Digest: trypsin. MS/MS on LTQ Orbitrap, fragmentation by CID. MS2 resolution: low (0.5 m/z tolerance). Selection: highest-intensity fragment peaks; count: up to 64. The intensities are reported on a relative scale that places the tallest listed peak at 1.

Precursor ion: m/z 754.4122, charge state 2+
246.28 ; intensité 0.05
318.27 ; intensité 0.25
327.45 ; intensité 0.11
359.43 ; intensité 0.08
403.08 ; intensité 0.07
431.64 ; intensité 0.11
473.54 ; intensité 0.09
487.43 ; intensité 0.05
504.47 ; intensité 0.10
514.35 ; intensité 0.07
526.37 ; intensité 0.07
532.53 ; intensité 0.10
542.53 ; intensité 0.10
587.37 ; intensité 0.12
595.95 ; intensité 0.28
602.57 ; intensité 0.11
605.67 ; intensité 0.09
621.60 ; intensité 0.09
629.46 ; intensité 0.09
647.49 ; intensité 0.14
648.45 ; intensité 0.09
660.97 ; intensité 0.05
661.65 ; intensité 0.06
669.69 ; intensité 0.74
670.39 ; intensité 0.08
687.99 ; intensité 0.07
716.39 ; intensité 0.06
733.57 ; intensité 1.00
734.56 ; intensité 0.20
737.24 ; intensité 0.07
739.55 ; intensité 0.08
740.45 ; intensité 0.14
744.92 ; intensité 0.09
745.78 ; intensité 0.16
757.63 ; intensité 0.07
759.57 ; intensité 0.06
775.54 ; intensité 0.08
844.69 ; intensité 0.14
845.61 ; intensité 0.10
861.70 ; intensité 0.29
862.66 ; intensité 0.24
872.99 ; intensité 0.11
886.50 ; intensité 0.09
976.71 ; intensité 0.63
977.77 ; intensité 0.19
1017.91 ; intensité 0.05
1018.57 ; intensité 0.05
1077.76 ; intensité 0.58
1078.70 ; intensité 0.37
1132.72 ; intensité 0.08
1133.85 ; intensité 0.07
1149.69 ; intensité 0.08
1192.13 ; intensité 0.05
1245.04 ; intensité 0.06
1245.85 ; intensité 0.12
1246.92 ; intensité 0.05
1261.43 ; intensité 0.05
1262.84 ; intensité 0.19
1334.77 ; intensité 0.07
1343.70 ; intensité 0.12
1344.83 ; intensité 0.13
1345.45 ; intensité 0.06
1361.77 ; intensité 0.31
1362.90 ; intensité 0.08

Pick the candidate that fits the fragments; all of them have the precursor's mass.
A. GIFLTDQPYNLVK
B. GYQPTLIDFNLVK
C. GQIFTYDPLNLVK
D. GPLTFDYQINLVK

Answer: A

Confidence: almost certain, 99%
Annotation: 733.57 -> y6, 669.69 -> y11^2, 976.71 -> y8, 1077.76 -> y9, 1078.70 -> y9 isotope, 1361.77 -> b12, 861.70 -> y7, 595.95 -> y10^2, 318.27 -> b3, 734.56 -> y6 isotope, 977.77 -> y8 isotope, 1262.84 -> b11, 745.78 -> precursor-H2O^2, 647.49 -> b6, 844.69 -> y7-NH3 or a8, 1344.83 -> b12-NH3, 1245.85 -> b11-NH3, 431.64 -> y7^2 or b4, 532.53 -> b5, 504.47 -> a5, 629.46 -> b6-H2O, 473.54 -> y4, 1149.69 -> b10, 1362.90 -> b12 isotope, 359.43 -> y3, 1132.72 -> b10-NH3, 775.54 -> b7, 757.63 -> b7-H2O, 514.35 -> b5-H2O, 1133.85 -> b10-NH3 isotope, 1246.92 -> b11-NH3 isotope, 1018.57 -> b9-NH3, 246.28 -> y2